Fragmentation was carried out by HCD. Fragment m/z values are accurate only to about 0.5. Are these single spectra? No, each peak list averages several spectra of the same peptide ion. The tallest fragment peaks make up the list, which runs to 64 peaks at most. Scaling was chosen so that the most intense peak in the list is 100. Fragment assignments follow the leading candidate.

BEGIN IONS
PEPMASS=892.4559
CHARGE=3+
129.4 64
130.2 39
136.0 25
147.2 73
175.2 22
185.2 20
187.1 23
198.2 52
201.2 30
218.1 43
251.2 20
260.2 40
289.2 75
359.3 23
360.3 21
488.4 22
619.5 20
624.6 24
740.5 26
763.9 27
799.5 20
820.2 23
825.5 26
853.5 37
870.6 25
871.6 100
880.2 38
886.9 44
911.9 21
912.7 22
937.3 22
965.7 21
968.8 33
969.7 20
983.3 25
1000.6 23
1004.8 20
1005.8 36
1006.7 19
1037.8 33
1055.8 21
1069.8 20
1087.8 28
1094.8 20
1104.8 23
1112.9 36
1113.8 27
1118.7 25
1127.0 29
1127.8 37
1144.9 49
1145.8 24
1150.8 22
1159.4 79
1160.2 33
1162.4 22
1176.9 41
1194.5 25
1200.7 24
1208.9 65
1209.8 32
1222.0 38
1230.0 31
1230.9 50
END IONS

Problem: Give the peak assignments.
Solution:
| m/z | ion |
|---|---|
| 1159.4 | b20 2+ |
| 289.2 | b3 |
| 147.2 | y1 |
| 1208.9 | b21 2+ |
| 1144.9 | y19 2+ |
| 218.1 | b2 |
| 260.2 | y2 |
| 853.5 | b8 |
| 968.8 | y16 2+ |
| 1230.0 | y21 2+ |
| 1087.8 | y18 2+ |
| 740.5 | b7 |
| 1194.5 | y20 2+ |
| 870.6 | y7 |
| 1200.7 | b11 |
| 624.6 | y10 2+ |
| 820.2 | y21 3+ |
| 359.3 | y3 |
| 1000.6 | b9 |
| 488.4 | y4 |
| 911.9 | y15 2+ |
| 1094.8 | b19 2+ |

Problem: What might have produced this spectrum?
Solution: GC[Carbamidomethyl]AVNTHLFSLIDDM[Oxidation]DRLIEVIK
Confidence: very high, 99%